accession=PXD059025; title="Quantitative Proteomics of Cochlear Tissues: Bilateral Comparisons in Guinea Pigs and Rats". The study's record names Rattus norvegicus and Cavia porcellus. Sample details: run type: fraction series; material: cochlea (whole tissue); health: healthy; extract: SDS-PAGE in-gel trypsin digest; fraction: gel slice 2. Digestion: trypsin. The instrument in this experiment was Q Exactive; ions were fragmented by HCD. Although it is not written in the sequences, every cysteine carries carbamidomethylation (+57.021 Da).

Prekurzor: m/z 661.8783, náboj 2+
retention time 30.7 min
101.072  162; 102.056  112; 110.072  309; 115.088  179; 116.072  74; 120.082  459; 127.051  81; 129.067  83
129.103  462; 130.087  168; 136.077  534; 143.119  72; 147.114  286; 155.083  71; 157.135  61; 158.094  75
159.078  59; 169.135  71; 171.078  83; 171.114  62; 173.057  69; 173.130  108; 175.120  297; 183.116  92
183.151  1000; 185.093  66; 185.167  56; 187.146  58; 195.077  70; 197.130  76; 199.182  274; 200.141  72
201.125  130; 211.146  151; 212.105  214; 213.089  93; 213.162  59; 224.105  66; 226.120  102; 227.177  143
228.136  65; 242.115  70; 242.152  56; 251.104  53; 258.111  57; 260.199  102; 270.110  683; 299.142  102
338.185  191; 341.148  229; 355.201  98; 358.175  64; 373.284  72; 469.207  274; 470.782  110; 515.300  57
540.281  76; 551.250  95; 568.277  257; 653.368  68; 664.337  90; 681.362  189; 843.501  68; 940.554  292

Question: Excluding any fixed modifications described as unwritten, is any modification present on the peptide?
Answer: No modification to report.

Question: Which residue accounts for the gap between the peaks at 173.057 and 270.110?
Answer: The residue mass of proline (P) is 97.053, which matches the gap of 97.053.

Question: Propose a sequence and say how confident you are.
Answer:
1. GDPIPNEQVLIK	0.99

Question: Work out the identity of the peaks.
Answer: y1 at 147.114; y2 at 260.199; y3 at 373.284; y7 at 843.501; y8 at 940.554; y8²⁺ at 470.782; b2 at 173.057; b3 at 270.110; y1-H2O at 129.103; y1-NH3 at 130.087; a3 at 242.115; imm(Q) at 101.072; imm(E) at 102.056

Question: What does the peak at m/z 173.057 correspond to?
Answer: m/z: 173.057 | Ion: b2 | Description: the first 2 residues (GD), charge 1+